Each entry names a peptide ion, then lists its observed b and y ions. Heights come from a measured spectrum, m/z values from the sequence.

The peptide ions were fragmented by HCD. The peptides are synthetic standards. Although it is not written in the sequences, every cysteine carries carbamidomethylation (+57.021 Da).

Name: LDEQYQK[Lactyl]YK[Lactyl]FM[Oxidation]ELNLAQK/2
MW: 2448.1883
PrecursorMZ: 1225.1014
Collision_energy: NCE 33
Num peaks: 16
147.113 50 y1
229.118 66 b2
275.171 45 y2
346.208 100 y3
358.161 81 b3
459.293 67 y4
486.219 68 b4
573.336 77 y5
649.283 58 b5
686.420 47 y6
815.462 27 y7
962.498 51 y8
1109.566 51 y9
1309.682 76 y10
1472.745 60 y11
1672.861 38 y12

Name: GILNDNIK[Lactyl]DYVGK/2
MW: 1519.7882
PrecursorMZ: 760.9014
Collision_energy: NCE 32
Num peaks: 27
147.113 42 y1
171.113 84 b2
204.134 100 y2
284.197 13 b3
303.203 15 y3
398.240 5 b4
447.750 2 y7++
466.266 31 y4
513.267 1 b5
581.293 47 y5
609.804 7 b10++
619.307 3 y10++
627.310 3 b6
659.338 4 b11++
675.849 5 y11++
740.394 4 b7
781.409 59 y6
894.493 9 y7
940.510 5 b8
1008.536 30 y8
1055.537 1 b9
1123.563 28 y9
1218.600 1 b10
1237.606 33 y10
1317.668 1 b11
1350.690 19 y11
1374.690 5 b12

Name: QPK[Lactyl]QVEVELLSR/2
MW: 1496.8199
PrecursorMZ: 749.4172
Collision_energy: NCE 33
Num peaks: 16
175.119 39 y1
226.119 5 b2
262.151 24 y2
375.235 18 y3
426.235 36 b3
488.319 29 y4
617.362 33 y5
636.862 2 y10++
685.388 8 y11++
716.430 42 y6
845.473 100 y7
944.541 84 y8
1072.600 53 y9
1272.716 63 y10
1323.715 2 b11
1369.769 2 y11